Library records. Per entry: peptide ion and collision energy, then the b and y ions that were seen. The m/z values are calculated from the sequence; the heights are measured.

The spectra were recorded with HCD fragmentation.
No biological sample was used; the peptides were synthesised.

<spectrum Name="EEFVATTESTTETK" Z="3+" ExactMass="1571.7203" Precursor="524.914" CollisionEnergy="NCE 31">
<mz>147.113 248.160 259.092 377.203 406.161 478.251 499.238 505.229 576.266 579.298 666.330 677.314 778.362 795.373 896.421</mz>
<intensity>100 82 63 27 41 46 34 28 20 42 79 16 14 63 21</intensity>
<ann>"y1" "y2" "b2" "y3" "b3" "y4" "y9^2+" "b4" "b5" "y5" "y6" "b6" "b7" "y7" "y8"</ann>
</spectrum>

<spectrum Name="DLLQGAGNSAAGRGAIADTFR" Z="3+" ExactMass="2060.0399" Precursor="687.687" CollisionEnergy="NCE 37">
<mz>175.119 229.118 322.187 342.202 423.235 503.775 527.282 532.286 538.262 567.804 603.323 609.299 646.839 703.860 722.383 732.371 767.890 769.384 793.420 796.400 850.442 860.430 870.437 916.972</mz>
<intensity>28 78 4 12 70 1 2 5 4 9 9 8 13 7 5 32 18 1 3 100 12 46 3 10</intensity>
<ann>"y1" "b2" "y2" "b3" "y3" "y9^2+" "b5" "y10^2+" "y4" "y11^2+" "y12^2+" "y5" "y13^2+" "y14^2+" "y6" "y15^2+" "y16^2+" "b8" "y7" "y17^2+" "y8" "y18^2+" "b19^2+" "y19^2+"</ann>
</spectrum>

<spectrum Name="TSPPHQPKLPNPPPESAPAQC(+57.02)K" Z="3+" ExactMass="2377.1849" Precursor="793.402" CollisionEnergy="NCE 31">
<mz>147.113 189.087 307.143 494.232 506.239 520.251 542.301 542.758 591.285 599.322 603.292 647.849 648.306 648.310 674.329 696.375 696.832 753.375 761.361 865.948 873.458 888.457 890.404 929.978 986.542 987.456 998.507 1047.033 1084.509 1095.560 1181.562 1197.637 1295.605 1392.658</mz>
<intensity>4 2 8 7 2 2 1 34 100 4 14 6 14 14 3 2 4 2 11 8 2 2 2 1 6 33 4 5 38 3 17 16 2 3</intensity>
<ann>"y1" "b2" "y2" "y9^2+" "y4" "b5" "b10^2+" "y10^2+" "y11^2+" "b11^2+" "y5" "b12^2+" "y12^2+" "b6" "y6" "b13^2+" "y13^2+" "y14^2+" "y7" "y16^2+" "b8" "b17^2+" "y8" "y17^2+" "b9" "y9" "y18^2+" "y19^2+" "y10" "y20^2+" "y11" "b11" "y12" "y13"</ann>
</spectrum>

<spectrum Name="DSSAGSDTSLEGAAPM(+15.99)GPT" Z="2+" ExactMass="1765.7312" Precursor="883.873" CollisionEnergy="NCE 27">
<mz>217.118 274.140 418.157 421.175 518.228 589.265 620.216 717.324 721.263 808.296 846.366 959.450 1050.422 1178.481 1249.518</mz>
<intensity>12 8 2 4 100 21 2 5 5 3 6 2 5 5 9</intensity>
<ann>"y2" "y3" "b5" "y4" "y5" "y6" "b7" "y8" "b8" "b9" "y9" "y10" "b11" "b13" "b14"</ann>
</spectrum>

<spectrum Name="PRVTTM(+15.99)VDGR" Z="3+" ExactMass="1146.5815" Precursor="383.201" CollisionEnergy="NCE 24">
<mz>175.119 223.622 227.642 232.140 254.161 278.166 297.139 347.167 347.663 351.684 353.230 446.236 454.277 525.772 555.325 593.271 694.319 702.360</mz>
<intensity>4 7 5 71 9 7 13 100 5 26 6 97 22 7 50 23 3 36</intensity>
<ann>"y1" "y4^2+" "b4^2+" "y2" "b2" "b5^2+" "y5^2+" "y3" "y6^2+" "b6^2+" "b3" "y4" "b4" "y9^2+" "b5" "y5" "y6" "b6"</ann>
</spectrum>

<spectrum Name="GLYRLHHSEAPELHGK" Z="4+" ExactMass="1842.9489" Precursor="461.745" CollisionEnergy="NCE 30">
<mz>147.113 171.100 171.113 204.134 227.642 340.690 341.193 365.189 368.853 370.714 376.208 388.868 439.243 454.277 482.759 484.246 490.277 504.267 547.281 547.615 552.775 558.622 566.622 582.799 603.361 631.325 680.373 695.847 740.420 751.410 752.389 877.479 880.452 967.484 1093.554 1164.591</mz>
<intensity>6 13 2 22 22 31 56 7 15 3 6 5 18 26 14 4 6 1 54 1 5 7 4 100 5 5 27 35 51 8 7 6 1 3 1 4</intensity>
<ann>"y1" "y3^2+" "b2" "y2" "y4^2+" "y6^2+" "y3" "b9^3+" "y10^3+" "b6^2+" "y7^2+" "b10^3+" "b7^2+" "y4" "b8^2+" "y9^2+" "b4" "y13^3+" "b9^2+" "b14^3+" "y10^2+" "y14^3+" "b15^3+" "b10^2+" "b5" "b11^2+" "y6" "b12^2+" "b6" "y7" "b13^2+" "b7" "y8" "y9" "b9" "b10"</ann>
</spectrum>

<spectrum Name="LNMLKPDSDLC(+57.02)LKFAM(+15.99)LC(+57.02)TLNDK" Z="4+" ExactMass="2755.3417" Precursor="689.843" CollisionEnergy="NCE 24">
<mz>147.113 228.134 262.140 295.661 359.175 375.676 376.183 432.218 472.259 489.267 505.736 507.750 543.931 559.290 581.626 590.314 631.981 644.307 678.836 719.672 735.378 750.345 762.371 800.065 812.433 815.393 843.745 863.429 871.936 873.950 881.760 929.449 947.467 1004.009 1014.492 1079.005</mz>
<intensity>12 88 6 7 17 15 24 13 8 20 5 5 7 18 6 68 14 5 15 10 29 61 18 17 6 56 100 30 16 9 64 12 43 11 19 31</intensity>
<ann>"y1" "b2" "y2" "y5^2+" "b3" "y6^2+" "y3" "y7^2+" "b4" "y4" "y8^2+" "b9^2+" "y13^3+" "b14^3+" "y14^3+" "y5" "b16^3+" "b11^2+" "y11^2+" "y18^3+" "y12^2+" "y6" "y19^3+" "y20^3+" "b7" "y13^2+" "y21^3+" "y7" "y14^2+" "b15^2+" "y22^3+" "y15^2+" "b16^2+" "b17^2+" "b9" "y18^2+"</ann>
</spectrum>

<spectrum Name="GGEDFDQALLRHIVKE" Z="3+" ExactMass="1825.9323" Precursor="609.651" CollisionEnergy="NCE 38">
<mz>115.050 148.060 244.093 276.155 313.187 359.120 375.224 391.238 447.780 488.308 504.322 506.188 539.840 603.870 625.367 661.383 734.917 781.468 792.431 856.952 894.552 1007.636 1078.673 1202.580 1206.732 1321.759</mz>
<intensity>52 11 42 100 2 14 22 2 2 3 4 5 8 9 5 16 10 9 9 1 11 12 11 1 3 3</intensity>
<ann>"b2" "y1" "b3" "y2" "y5^2+" "b4" "y3" "y6^2+" "y7^2+" "y4" "y8^2+" "b5" "y9^2+" "y10^2+" "y5" "y11^2+" "y12^2+" "y6" "y13^2+" "y14^2+" "y7" "y8" "y9" "b11" "y10" "y11"</ann>
</spectrum>